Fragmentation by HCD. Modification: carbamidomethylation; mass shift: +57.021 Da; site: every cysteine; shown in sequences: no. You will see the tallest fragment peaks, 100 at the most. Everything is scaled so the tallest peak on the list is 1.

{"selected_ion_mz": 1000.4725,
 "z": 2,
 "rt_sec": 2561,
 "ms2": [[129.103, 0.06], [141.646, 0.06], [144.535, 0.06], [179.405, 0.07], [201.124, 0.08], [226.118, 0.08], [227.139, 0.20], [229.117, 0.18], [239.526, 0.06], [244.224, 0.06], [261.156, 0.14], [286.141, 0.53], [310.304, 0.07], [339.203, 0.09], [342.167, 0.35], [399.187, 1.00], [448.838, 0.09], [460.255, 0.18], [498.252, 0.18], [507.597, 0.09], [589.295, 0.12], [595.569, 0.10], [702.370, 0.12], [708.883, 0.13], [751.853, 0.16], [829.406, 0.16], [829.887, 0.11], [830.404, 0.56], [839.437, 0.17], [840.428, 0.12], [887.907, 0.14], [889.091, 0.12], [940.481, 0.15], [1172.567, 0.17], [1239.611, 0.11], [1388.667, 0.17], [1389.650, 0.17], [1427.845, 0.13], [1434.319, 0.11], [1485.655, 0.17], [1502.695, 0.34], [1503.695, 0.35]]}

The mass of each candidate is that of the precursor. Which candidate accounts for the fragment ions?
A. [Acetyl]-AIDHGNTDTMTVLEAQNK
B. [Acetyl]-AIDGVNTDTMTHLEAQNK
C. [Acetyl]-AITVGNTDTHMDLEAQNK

B - [Acetyl]-AIDGVNTDTMTHLEAQNK.

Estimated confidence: 99%
Peak identities: {"261.156": "y2", "460.255": "y4", "589.295": "y5", "702.370": "y6", "839.437": "y7", "940.481": "y8", "1172.567": "y10", "1388.667": "y12", "1502.695": "y13", "751.853": "y13++", "829.887": "y15++", "227.139": "b2", "342.167": "b3", "399.187": "b4", "498.252": "b5", "129.103": "y1-H2O", "1485.655": "y13-NH3", "201.124": "int(ID-CO)", "229.117": "int(ID)", "286.141": "int(IDG)", "1503.695": "y13 isotope"}